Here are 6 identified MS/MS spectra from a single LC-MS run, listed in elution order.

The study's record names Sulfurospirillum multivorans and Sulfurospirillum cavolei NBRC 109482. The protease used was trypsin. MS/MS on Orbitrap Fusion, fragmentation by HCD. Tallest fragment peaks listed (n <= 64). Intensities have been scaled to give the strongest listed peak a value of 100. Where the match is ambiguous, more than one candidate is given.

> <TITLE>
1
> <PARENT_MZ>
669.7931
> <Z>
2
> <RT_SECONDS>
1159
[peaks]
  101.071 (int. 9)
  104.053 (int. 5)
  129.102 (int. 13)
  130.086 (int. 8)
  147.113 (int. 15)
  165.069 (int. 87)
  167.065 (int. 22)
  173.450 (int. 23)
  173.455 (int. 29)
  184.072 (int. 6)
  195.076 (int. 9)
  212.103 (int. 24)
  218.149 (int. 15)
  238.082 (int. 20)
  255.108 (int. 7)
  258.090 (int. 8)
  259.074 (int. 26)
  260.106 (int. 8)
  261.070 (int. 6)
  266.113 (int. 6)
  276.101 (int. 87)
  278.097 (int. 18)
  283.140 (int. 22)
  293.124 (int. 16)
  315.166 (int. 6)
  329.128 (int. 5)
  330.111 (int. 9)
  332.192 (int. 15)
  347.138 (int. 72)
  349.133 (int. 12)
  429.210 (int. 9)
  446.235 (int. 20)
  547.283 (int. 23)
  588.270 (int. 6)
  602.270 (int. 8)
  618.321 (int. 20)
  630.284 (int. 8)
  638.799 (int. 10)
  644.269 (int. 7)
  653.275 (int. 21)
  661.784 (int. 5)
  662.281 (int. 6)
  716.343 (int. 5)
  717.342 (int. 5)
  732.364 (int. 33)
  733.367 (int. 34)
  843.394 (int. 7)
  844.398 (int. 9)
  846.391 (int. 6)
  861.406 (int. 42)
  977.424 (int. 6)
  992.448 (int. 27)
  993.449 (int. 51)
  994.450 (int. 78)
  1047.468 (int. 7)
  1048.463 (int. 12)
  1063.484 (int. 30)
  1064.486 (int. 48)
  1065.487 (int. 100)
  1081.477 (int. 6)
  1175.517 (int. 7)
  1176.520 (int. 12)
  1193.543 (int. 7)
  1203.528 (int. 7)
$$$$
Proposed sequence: M[Oxidation]QAMENATNNAK (99%)
Error: +0.9 ppm | Explained intensity: 43% | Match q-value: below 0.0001 | Neutral mass: 1337.572 Da
What each peak is: 101.071: imm. Q | 104.053: imm. M | 129.102: y1-H2O | 130.086: y1-NH3 | 147.113: y1 | 212.103: b2-CH4SO | 218.149: y2 | 258.090: b2-H2O | 259.074: b2-NH3 | 276.101: b2 | 283.140: b3-CH4SO | 315.166: y3-NH3 | 329.128: b3-H2O | 330.111: b3-NH3 | 332.192: y3 | 347.138: b3 | 429.210: y4-NH3 | 446.235: y4 | 547.283: y5 | 618.321: y6 | 732.364: y7 | 843.394: y8-H2O | 861.406: y8 | 992.448: y9 | 1063.484: y10

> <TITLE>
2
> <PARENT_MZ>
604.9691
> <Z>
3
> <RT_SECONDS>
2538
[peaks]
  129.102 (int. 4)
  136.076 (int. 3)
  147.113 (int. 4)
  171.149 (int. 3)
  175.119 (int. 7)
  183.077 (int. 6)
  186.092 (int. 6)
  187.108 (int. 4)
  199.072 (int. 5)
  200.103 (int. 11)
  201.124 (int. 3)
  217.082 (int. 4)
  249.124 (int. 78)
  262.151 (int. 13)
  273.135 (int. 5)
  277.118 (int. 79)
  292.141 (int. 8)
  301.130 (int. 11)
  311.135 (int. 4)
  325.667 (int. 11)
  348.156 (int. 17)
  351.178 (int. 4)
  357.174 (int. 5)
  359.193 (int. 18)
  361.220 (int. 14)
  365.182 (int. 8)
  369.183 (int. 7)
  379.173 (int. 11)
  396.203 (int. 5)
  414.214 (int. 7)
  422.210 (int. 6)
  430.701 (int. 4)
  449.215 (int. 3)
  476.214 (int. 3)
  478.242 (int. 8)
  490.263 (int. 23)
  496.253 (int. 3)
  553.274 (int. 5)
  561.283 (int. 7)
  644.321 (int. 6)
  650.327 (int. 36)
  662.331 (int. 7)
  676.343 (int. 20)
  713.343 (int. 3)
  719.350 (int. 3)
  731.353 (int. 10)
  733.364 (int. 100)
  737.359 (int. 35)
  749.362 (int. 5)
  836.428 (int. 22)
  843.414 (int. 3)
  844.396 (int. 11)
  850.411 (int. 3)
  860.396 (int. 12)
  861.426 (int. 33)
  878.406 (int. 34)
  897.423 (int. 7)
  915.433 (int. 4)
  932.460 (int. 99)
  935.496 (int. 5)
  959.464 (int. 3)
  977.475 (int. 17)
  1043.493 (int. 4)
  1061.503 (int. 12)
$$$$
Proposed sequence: HYLFTSEVVSPGHPDK (99%)
Error: +0.7 ppm | Explained intensity: 35% | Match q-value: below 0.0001 | Neutral mass: 1811.885 Da
What each peak is: 129.102: y1-H2O | 136.076: imm. Y | 147.113: y1 | 273.135: a2 | 292.141: internal-PGH | 301.130: b2 | 325.667: y6(2+) | 359.193: y3 | 369.183: y7(2+) | 379.173: internal-SPGH | 396.203: b3-H2O | 414.214: b3 | 430.701: b7-H2O(2+) | 478.242: y4-H2O | 496.253: y4 | 553.274: y5 | 561.283: b4 | 644.321: b5-H2O | 650.327: y6 | 662.331: b5 | 719.350: y7-H2O | 731.353: b6-H2O | 737.359: y7 | 749.362: b6 | 836.428: y8 | 850.411: a7 | 860.396: b7-H2O | 878.406: b7 | 935.496: y9 | 959.464: b8-H2O | 977.475: b8
Likely also present: FEAQGWEVSR/2 at m/z 604.79, with 175.119: y1 | 262.151: y2 | 277.118: b2 | 348.156: b3 | 361.220: y3 | 476.214: b4 | 490.263: y4 | 676.343: y5 | 733.364: y6 | 861.426: y7 | 932.460: y8 | 1061.503: y9

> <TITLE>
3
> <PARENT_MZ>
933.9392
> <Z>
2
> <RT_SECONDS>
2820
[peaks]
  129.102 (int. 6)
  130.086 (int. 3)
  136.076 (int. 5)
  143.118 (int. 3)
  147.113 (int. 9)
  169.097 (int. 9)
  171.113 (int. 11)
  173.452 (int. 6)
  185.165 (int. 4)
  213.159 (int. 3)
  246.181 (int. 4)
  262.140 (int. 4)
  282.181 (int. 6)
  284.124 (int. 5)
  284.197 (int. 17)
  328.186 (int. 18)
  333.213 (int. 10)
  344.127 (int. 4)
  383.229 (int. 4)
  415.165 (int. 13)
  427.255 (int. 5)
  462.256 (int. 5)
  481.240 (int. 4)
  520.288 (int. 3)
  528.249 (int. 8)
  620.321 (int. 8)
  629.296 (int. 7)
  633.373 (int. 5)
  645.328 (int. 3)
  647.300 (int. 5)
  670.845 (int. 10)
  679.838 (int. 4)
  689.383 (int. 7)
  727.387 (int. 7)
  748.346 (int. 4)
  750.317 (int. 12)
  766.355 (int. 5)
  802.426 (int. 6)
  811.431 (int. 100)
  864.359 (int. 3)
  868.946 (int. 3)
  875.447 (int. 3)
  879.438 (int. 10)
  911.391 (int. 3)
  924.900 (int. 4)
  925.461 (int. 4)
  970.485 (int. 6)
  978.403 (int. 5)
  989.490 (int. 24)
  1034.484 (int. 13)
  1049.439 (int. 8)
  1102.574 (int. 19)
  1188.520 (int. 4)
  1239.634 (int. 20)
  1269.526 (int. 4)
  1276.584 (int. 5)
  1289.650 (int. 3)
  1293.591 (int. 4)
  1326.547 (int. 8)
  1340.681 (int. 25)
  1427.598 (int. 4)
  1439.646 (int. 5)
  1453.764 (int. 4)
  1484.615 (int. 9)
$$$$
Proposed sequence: AVIVGTGGYANNPEMMDK (99%)
Error: -0.7 ppm | Explained intensity: 20% | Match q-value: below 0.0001 | Neutral mass: 1865.864 Da
What each peak is: 129.102: y1-H2O | 130.086: y1-NH3 | 136.076: imm. Y | 143.118: a2 | 147.113: y1 | 171.113: b2 | 262.140: y2 | 284.197: b3 | 750.317: y6 | 864.359: y7 | 978.403: y8 | 1049.439: y9 | 1269.526: y11 | 1326.547: y12 | 1427.598: y13 | 1484.615: y14
Likely also present: MDPAITHINADNIESVK/2 at m/z 934.47, with 246.181: y2 | 333.213: y3 | 344.127: b3 | 415.165: b4 | 462.256: y4 | 528.249: b5 | 629.296: b6 | 689.383: y6 | 766.355: b7 | 875.447: y8 | 879.438: b8 | 989.490: y9 | 1102.574: y10 | 1239.634: y11 | 1293.591: b12 | 1340.681: y12 | 1453.764: y13

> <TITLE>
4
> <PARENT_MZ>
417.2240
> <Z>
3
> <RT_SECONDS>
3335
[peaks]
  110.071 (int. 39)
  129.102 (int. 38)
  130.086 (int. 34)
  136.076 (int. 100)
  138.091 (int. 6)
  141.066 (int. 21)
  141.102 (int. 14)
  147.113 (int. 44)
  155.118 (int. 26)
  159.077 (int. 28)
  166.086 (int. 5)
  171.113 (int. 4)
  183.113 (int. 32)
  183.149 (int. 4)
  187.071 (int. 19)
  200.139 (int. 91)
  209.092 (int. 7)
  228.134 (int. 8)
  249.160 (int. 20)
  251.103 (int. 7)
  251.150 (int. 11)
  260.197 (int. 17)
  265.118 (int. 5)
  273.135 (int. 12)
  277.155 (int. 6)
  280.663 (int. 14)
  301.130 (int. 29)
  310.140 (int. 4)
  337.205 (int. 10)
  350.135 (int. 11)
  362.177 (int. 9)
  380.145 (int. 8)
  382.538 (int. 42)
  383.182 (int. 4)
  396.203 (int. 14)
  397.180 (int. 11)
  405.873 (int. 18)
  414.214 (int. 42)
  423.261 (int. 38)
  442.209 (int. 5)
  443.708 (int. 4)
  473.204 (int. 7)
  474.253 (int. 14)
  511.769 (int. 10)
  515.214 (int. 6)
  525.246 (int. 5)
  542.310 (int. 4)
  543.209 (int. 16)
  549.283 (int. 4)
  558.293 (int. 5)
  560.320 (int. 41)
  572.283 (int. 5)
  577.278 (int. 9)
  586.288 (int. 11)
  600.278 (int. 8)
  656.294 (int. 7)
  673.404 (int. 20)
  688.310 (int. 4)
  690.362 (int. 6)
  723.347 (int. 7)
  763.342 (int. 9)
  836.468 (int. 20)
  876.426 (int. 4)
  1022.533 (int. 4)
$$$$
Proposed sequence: NLGEYLHYLK (99%)
Error: -0.1 ppm | Explained intensity: 68% | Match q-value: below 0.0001 | Neutral mass: 1248.650 Da
What each peak is: 110.071: imm. H | 129.102: y1-H2O | 130.086: y1-NH3 | 136.076: imm. Y | 147.113: y1 | 159.077: internal-GE-CO | 171.113: internal-LG | 187.071: internal-GE | 200.139: a2 | 228.134: b2 | 249.160: internal-YL-CO | 251.150: internal-LH | 260.197: y2 | 273.135: internal-HY-CO | 277.155: internal-YL | 280.663: y4(2+) | 301.130: internal-HY | 337.205: y5(2+) | 350.135: internal-GEY | 414.214: internal-YLH | 423.261: y3 | 474.253: y7-H2O(2+) | 511.769: y8(2+) | 542.310: y4-H2O | 560.320: y4 | 577.278: internal-YLHY | 673.404: y5 | 836.468: y6 | 1022.533: y8

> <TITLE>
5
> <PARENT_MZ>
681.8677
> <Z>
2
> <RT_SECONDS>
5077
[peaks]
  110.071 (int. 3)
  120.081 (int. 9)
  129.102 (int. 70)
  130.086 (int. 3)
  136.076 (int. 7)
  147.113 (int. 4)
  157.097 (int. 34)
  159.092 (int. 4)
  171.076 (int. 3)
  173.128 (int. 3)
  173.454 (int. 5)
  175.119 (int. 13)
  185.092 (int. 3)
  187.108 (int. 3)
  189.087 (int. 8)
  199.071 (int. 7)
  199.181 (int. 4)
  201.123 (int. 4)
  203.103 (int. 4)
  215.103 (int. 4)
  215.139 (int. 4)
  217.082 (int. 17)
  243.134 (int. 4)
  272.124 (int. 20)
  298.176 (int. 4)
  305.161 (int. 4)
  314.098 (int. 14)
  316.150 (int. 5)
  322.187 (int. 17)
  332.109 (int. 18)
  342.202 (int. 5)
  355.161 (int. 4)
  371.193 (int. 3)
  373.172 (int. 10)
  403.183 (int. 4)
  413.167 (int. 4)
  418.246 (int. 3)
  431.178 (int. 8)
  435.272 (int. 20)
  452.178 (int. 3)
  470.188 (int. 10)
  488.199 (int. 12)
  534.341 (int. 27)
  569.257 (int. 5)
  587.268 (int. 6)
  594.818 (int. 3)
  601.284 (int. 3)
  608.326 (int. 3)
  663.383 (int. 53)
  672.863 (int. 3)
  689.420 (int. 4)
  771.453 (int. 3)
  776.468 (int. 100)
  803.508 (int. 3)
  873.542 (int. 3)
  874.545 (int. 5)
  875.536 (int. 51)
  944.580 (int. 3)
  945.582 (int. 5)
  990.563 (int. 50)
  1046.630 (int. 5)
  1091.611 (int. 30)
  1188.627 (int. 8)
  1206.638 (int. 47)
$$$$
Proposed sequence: GVDTDVLEVLFR (99%)
Error: +1.3 ppm | Explained intensity: 87% | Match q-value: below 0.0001 | Neutral mass: 1361.721 Da
What each peak is: 120.081: imm. F | 129.102: a2 | 157.097: b2 | 175.119: y1 | 187.108: internal-VD-CO | 189.087: internal-DT-CO | 199.071: internal-DT-H2O | 215.103: internal-VD | 215.139: internal-LE-CO | 217.082: internal-DT | 243.134: internal-LE | 272.124: b3 | 305.161: y2-NH3 | 314.098: internal-DTD-H2O | 316.150: internal-VDT | 322.187: y2 | 332.109: internal-DTD | 342.202: internal-VLE | 355.161: b4-H2O | 373.172: b4 | 418.246: y3-NH3 | 431.178: internal-VDTD | 435.272: y3 | 470.188: b5-H2O | 488.199: b5 | 534.341: y4 | 569.257: b6-H2O | 587.268: b6 | 594.818: y10-H2O(2+) | 663.383: y5 | 672.863: precursor-H2O(2+) | 776.468: y6 | 875.536: y7 | 990.563: y8 | 1091.611: y9 | 1188.627: b11 | 1206.638: y10

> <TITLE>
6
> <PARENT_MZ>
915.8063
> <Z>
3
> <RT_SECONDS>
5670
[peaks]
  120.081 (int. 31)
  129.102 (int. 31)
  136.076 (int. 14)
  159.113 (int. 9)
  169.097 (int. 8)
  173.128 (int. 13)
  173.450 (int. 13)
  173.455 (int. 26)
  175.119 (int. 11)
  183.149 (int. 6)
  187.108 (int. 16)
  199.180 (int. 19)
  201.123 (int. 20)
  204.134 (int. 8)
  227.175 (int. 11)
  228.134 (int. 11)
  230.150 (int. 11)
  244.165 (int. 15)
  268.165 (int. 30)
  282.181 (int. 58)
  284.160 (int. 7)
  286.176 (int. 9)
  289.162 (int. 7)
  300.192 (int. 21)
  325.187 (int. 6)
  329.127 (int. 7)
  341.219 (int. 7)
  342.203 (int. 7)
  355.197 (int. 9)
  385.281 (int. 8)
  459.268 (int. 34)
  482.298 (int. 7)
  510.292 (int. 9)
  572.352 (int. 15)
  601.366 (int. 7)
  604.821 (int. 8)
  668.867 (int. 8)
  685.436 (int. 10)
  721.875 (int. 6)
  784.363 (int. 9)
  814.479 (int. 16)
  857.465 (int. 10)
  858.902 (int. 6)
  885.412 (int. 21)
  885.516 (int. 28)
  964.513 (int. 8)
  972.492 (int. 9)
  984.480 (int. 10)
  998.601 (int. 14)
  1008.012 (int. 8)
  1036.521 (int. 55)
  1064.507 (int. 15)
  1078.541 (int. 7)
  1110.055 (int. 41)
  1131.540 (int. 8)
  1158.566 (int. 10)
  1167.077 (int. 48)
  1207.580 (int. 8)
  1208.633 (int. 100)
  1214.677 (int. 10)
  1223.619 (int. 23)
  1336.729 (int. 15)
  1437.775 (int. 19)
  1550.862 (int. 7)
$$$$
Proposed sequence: VSLLNFGADDYLTKPFSFEELLAR (99%)
Error: -3.3 ppm | Explained intensity: 61% | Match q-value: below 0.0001 | Neutral mass: 2744.397 Da
What each peak is: 120.081: imm. F | 136.076: imm. Y | 159.113: a2 | 169.097: b2-H2O | 173.128: internal-SL-CO | 175.119: y1 | 187.108: b2 | 199.180: internal-LL-CO | 201.123: internal-SL | 227.175: internal-LL | 228.134: internal-LN | 230.150: internal-TK | 282.181: b3-H2O | 300.192: b3 | 341.219: internal-LLN | 510.292: b5-NH3 | 601.366: y5 | 604.821: y10(2+) | 668.867: y11(2+) | 857.465: y14(2+) | 964.513: y8 | 972.492: y16(2+) | 1008.012: y17(2+) | 1036.521: y18(2+) | 1110.055: y19(2+) | 1158.566: y20-NH3(2+) | 1167.077: y20(2+) | 1208.633: y10 | 1223.619: y21(2+) | 1336.729: y11 | 1437.775: y12 | 1550.862: y13